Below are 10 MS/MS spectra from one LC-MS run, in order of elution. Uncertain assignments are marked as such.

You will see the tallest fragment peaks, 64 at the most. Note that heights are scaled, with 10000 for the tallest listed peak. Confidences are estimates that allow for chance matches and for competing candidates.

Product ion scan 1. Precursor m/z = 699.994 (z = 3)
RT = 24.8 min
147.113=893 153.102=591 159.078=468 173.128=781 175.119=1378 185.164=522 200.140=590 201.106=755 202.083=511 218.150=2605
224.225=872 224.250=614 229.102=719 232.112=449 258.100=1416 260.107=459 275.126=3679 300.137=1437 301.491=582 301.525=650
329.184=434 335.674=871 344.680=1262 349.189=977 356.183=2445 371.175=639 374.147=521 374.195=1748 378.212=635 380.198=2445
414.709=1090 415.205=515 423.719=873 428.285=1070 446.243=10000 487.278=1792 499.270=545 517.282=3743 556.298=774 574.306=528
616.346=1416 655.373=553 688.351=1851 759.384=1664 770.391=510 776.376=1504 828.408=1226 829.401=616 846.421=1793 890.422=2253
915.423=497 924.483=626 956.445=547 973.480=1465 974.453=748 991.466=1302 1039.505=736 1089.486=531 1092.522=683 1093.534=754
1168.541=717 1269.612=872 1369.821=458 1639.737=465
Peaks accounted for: 147.11 (y1+) | 218.15 (y2+) | 349.19 (y3+) | 446.24 (y4+) | 517.28 (y5+) | 616.35 (y6+) | 776.38 (y7+) | 890.42 (y8+) | 991.47 (y9+) | 1092.52 (y10+) | 275.13 (b2+) | 374.20 (b3+) | 487.28 (b4+) | 574.31 (b5+) | 688.35 (b6+) | 344.68 (b6++) | 759.38 (b7+) | 380.20 (b7++) | 846.42 (b8+) | 423.72 (b8++) | 200.14 (y2-H2O+) | 974.45 (y9-NH3+) | 356.18 (b3-H2O+) | 556.30 (b5-H2O+) | 335.67 (b6-H2O++) | 828.41 (b8-H2O+) | 829.40 (b8-NH3+) | 414.71 (b8-H2O++) | 415.21 (b8-NH3++) | 1089.49 (b10-H2O+) | 159.08 (int(AS)) | 201.11 (int(PM-CO)) | 202.08 (int(SN)) | 229.10 (int(PM)) | 232.11 (int(C(+57.02)V-CO)) | 260.11 (int(C(+57.02)V)) | 300.14 (int(APM)) | 371.18 (int(APMA)) | 374.15 (int(NC(+57.02)V)) | 1093.53 (y10+ isotope)
Rank 1: HHVISNASC(+57.02)TTNC(+57.02)VAPMAK, probability 99%

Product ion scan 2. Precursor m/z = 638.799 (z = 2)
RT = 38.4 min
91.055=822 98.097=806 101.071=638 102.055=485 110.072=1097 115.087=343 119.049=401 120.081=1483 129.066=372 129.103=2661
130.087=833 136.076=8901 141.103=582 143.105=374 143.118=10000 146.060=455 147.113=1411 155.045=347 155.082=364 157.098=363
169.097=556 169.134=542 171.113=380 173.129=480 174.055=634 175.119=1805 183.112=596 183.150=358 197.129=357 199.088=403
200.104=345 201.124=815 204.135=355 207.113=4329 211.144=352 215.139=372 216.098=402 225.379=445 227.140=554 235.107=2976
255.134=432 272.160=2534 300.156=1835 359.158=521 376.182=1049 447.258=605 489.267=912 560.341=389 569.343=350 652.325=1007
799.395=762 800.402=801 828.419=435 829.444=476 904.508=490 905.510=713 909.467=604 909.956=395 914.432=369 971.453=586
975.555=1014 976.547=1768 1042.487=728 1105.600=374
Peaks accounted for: 147.11 (y1+) | 376.18 (y3+) | 489.27 (y4+) | 652.33 (y5+) | 799.40 (y6+) | 914.43 (y7+) | 971.45 (y8+) | 1042.49 (y9+) | 235.11 (b2+) | 129.10 (y1-H2O+) | 130.09 (y1-NH3+) | 359.16 (y3-NH3+) | 207.11 (a2+) | 200.10 (int(AAG)) | 120.08 (imm F) | 136.08 (imm Y)
Rank 1: YAAGN(+0.98)FYINDK, probability 99%

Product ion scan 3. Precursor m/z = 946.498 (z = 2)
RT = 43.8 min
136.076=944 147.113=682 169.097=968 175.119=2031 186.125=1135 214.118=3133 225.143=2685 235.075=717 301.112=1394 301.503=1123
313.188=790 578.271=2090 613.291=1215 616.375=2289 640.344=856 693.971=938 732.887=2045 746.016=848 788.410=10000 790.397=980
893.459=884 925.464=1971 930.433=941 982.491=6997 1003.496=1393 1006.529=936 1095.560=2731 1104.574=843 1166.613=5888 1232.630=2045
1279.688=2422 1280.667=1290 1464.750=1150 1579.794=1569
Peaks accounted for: 175.12 (y1+) | 578.27 (y6+) | 788.41 (y8+) | 925.46 (y9+) | 982.49 (y10+) | 1095.56 (y11+) | 1166.61 (y12+) | 1279.69 (y13+) | 640.34 (y13++) | 1464.75 (y16+) | 732.89 (y16++) | 1579.79 (y17+) | 790.40 (y17++) | 214.12 (b2+) | 313.19 (b3+) | 613.29 (b7+) | 1104.57 (b12+) | 893.46 (b10-NH3+) | 186.13 (a2+) | 301.11 (int(N(+0.98)GGA))
Rank 1: VNVN(+0.98)GGAIALGHPIGMSGAR, probability 99%

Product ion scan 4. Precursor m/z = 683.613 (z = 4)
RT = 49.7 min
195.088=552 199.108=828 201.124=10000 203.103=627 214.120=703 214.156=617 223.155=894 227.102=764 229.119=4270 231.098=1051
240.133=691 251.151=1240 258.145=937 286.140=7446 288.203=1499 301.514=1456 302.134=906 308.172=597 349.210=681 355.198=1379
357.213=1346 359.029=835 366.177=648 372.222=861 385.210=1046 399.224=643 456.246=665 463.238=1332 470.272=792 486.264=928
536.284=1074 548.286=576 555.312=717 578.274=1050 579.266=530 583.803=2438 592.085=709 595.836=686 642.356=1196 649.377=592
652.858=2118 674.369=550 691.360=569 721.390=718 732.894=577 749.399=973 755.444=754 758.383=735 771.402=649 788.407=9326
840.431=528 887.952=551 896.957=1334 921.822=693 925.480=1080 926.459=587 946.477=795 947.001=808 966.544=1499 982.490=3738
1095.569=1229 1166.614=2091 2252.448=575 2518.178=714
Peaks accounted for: 578.27 (y6+) | 691.36 (y7+) | 788.41 (y8+) | 925.48 (y9+) | 463.24 (y9++) | 982.49 (y10+) | 1095.57 (y11+) | 548.29 (y11++) | 1166.61 (y12+) | 583.80 (y12++) | 732.89 (y16++) | 896.96 (y19++) | 946.48 (y20++) | 749.40 (y23+++) | 229.12 (b2+) | 286.14 (b3+) | 385.21 (b4+) | 486.26 (b5+) | 840.43 (b8+) | 887.95 (y19-H2O++) | 201.12 (a2+) | 258.15 (a3+) | 357.21 (a4+) | 195.09 (int(GH)) | 199.11 (int(TP)) | 214.12 (int(VN)) | 227.10 (int(PE)) | 308.17 (int(LGH)) | 355.20 (int(PEK)) | 456.25 (int(TPEK))
Rank 1: DLGVTPEKVNVN(+0.98)GGAIALGHPIGMSGAR, probability 85%; or DLGVTPEKVN(+0.98)VNGGAIALGHPIGMSGAR, probability 15%
Positional isomers that this scan does not fully resolve.

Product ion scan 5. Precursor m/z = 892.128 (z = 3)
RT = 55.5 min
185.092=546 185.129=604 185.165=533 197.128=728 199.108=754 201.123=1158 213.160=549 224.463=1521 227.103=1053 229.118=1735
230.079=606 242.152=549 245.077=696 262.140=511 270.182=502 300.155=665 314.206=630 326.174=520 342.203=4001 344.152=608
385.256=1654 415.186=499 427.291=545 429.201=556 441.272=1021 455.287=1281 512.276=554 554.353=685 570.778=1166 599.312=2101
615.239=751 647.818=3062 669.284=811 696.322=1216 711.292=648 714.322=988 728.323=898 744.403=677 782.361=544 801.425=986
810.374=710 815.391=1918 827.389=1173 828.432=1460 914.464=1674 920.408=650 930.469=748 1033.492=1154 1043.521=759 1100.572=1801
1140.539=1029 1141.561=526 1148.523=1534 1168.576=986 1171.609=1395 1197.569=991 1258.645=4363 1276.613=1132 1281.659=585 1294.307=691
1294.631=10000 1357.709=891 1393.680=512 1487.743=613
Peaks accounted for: 262.14 (y2+) | 512.28 (y4+) | 599.31 (y5+) | 300.16 (y5++) | 815.39 (y7+) | 914.46 (y8+) | 1140.54 (y10+) | 570.78 (y10++) | 1197.57 (y11+) | 1294.63 (y12+) | 647.82 (y12++) | 1393.68 (y13+) | 229.12 (b2+) | 342.20 (b3+) | 455.29 (b4+) | 554.35 (b5+) | 1168.58 (b12+) | 1281.66 (b13+) | 696.32 (y6-H2O+) | 1276.61 (y12-H2O+) | 1141.56 (b23-H2O++) | 201.12 (a2+) | 314.21 (a3+) | 427.29 (a4+) | 185.13 (int(AL)) | 185.17 (int(LV-CO)) | 197.13 (int(VP)) | 199.11 (int(PE-CO)) | 213.16 (int(LV)) | 227.10 (int(PE)) | 441.27 (int(DILV))
Rank 1: LDILVNN(+0.98)AADGALVPGPEVTDSHLDK, probability 55%; or LDILVN(+0.98)NAADGALVPGPEVTDSHLDK, probability 40%
Positional isomers that this scan does not fully resolve.

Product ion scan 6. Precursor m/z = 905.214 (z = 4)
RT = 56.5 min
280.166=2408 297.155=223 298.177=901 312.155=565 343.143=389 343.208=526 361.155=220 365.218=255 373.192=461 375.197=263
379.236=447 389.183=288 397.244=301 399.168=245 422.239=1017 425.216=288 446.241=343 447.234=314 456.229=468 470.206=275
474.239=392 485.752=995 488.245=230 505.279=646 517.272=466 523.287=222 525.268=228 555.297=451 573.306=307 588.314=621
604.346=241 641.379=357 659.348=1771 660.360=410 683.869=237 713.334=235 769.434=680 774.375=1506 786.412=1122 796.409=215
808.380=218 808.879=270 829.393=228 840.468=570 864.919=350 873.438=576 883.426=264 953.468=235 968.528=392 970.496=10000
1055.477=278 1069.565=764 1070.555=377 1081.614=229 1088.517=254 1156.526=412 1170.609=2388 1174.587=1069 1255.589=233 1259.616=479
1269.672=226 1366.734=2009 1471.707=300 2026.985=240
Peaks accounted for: 375.20 (y3+) | 446.24 (y4+) | 517.27 (y5+) | 588.31 (y6+) | 659.35 (y7+) | 774.38 (y8+) | 873.44 (y9+) | 970.50 (y10+) | 485.75 (y10++) | 1069.57 (y11+) | 1170.61 (y12+) | 1269.67 (y13+) | 1366.73 (y14+) | 683.87 (y14++) | 373.19 (b3+) | 474.24 (b4+) | 573.31 (b5+) | 1259.62 (b12+) | 1471.71 (b14+) | 829.39 (b15++) | 864.92 (b16++) | 2026.99 (b20+) | 953.47 (y10-NH3+) | 456.23 (b4-H2O+) | 555.30 (b5-H2O+) | 280.17 (int(PVT-H2O)) | 297.16 (int(APQ)) | 298.18 (int(PVT)) | 312.16 (int(PVD)) | 343.14 (int(VC(+57.02)T-H2O)) | 361.16 (int(VC(+57.02)T)) | 397.24 (int(PVTV)) | 399.17 (int(PDW)) | 422.24 (int(PQPV)) | 470.21 (int(PDWA)) | 523.29 (int(PQPVT)) | 525.27 (int(PVDAAA))
Rank 1: IVC(+57.02)TVTGN(+0.98)GLKDPDWAVAGAPQPVTVPVDAAAAAER, probability 90%

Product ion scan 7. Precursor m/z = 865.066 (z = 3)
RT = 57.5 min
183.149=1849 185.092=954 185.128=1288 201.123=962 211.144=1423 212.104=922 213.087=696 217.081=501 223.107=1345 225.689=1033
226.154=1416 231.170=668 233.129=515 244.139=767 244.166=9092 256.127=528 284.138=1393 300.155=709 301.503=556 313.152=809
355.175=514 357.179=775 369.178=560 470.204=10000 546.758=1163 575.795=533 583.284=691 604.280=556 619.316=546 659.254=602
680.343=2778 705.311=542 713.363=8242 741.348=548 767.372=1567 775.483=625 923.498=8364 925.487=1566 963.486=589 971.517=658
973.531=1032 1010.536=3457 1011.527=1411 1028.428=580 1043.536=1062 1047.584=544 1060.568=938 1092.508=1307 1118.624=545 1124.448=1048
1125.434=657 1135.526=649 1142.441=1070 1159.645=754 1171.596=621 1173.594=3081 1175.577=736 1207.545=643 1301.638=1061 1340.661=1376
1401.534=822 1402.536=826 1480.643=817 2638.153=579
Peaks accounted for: 244.17 (y2+) | 713.36 (y6+) | 357.18 (y6++) | 923.50 (y8+) | 1010.54 (y9+) | 1173.59 (y10+) | 1301.64 (y12+) | 185.13 (b2+) | 300.16 (b3+) | 659.25 (b6+) | 1028.43 (b10+) | 1142.44 (b12+) | 226.15 (y2-H2O+) | 1124.45 (b12-H2O+) | 1125.43 (b12-NH3+) | 183.15 (int(PL-CO)) | 185.09 (int(SP)) | 211.14 (int(PL)) | 212.10 (int(PN)) | 213.09 (int(DP)) | 284.14 (int(PW)) | 313.15 (int(PNT)) | 355.18 (int(PWA)) | 470.20 (int(PWAD)) | 680.34 (int(PLPWAD))
Rank 1: ALDDDEGPNTGGM(+15.99)GAYSPLPWADPK via the M+3 peak, probability 90%

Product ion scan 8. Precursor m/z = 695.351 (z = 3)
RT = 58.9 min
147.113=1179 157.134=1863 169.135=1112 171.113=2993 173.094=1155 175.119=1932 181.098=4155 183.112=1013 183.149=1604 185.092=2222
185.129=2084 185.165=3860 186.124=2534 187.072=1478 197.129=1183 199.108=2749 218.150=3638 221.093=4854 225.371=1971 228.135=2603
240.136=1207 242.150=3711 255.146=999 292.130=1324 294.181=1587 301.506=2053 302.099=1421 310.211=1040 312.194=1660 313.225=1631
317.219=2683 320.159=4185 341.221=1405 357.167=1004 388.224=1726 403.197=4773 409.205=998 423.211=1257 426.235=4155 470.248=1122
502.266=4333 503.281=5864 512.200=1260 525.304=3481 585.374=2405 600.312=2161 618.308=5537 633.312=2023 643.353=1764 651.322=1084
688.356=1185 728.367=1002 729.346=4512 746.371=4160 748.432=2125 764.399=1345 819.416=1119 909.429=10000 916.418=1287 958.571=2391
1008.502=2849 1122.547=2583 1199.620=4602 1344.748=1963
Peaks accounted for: 147.11 (y1+) | 218.15 (y2+) | 317.22 (y3+) | 503.28 (y5+) | 618.31 (y6+) | 746.37 (y7+) | 909.43 (y8+) | 1008.50 (y9+) | 1122.55 (y10+) | 221.09 (b2+) | 320.16 (b3+) | 651.32 (b6+) | 728.37 (y7-H2O+) | 729.35 (y7-NH3+) | 633.31 (b6-H2O+) | 294.18 (int(IPT-H2O)) | 302.10 (int(N(+0.98)GE)) | 312.19 (int(IPT)) | 426.24 (int(PTLN)) | 525.30 (int(PTLNV))
Rank 1: YGVMSIPTLNVYQN(+0.98)GEVAK, probability 99%

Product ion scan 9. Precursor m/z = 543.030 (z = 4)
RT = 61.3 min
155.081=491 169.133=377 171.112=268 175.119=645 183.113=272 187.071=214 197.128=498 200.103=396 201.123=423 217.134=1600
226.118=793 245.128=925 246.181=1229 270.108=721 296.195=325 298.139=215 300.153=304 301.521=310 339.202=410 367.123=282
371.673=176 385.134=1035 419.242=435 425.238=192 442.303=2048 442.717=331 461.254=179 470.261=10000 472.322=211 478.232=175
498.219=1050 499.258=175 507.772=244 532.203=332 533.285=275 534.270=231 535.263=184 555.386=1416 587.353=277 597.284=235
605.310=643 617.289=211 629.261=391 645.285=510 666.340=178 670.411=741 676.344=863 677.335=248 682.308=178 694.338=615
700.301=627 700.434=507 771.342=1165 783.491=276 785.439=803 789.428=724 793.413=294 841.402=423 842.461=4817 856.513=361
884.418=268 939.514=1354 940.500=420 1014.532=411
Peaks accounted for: 175.12 (y1+) | 419.24 (y3+) | 534.27 (y4+) | 605.31 (y5+) | 676.34 (y6+) | 789.43 (y7+) | 1014.53 (y9+) | 507.77 (y9++) | 629.26 (b6+) | 700.30 (b7+) | 771.34 (b8+) | 884.42 (b9+) | 442.72 (b9++) | 478.23 (b10++) | 499.26 (y9-NH3++)
Rank 1: AHYADAAALAAGAPQLAADMLR via the M+1 peak, probability 99%

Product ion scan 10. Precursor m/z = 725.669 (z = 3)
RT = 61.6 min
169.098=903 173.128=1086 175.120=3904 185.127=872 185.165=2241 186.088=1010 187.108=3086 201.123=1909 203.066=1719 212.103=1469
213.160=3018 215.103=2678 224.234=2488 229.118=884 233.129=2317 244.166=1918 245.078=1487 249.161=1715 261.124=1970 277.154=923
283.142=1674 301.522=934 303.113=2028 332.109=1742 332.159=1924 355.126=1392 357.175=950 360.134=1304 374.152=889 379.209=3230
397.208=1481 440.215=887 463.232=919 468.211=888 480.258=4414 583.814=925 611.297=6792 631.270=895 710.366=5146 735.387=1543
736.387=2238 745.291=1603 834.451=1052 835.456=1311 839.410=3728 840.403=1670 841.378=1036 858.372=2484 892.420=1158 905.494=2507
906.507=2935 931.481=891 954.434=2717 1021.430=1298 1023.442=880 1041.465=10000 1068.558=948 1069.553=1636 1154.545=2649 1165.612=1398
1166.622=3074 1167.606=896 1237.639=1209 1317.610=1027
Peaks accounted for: 175.12 (y1+) | 379.21 (y3+) | 480.26 (y4+) | 611.30 (y5+) | 710.37 (y6+) | 839.41 (y7+) | 954.43 (y8+) | 1041.47 (y9+) | 1154.55 (y10+) | 1317.61 (y11+) | 303.11 (b3+) | 374.15 (b4+) | 745.29 (b8+) | 858.37 (b9+) | 1021.43 (b10+) | 463.23 (y4-NH3+) | 1023.44 (y9-H2O+) | 892.42 (y16-H2O++) | 173.13 (int(IS-CO)) | 185.13 (int(AL)) | 201.12 (int(IS)) | 203.07 (int(SD)) | 229.12 (int(EV)) | 245.08 (int(DE)) | 249.16 (int(LY-CO)) | 277.15 (int(LY)) | 332.11 (int(SDE)) | 357.18 (int(N(+0.98)GAL)) | 360.13 (int(C(+57.02)AQ))
Rank 1: AAC(+57.02)AQN(+0.98)GALYISDEVMTGFR, probability 95%

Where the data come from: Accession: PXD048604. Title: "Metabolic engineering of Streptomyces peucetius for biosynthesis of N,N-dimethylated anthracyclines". Organism of origin: Streptomyces peucetius subsp. caesius. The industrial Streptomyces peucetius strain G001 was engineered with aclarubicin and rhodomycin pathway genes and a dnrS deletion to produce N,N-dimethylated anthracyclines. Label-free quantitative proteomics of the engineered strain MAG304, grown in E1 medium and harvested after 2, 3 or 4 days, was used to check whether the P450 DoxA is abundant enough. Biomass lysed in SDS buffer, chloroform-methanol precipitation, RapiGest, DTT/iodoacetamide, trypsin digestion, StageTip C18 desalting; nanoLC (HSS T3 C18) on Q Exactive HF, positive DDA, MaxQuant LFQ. Protease for the digest: trypsin. The instrument was Q Exactive HF, and the fragmentation method was HCD.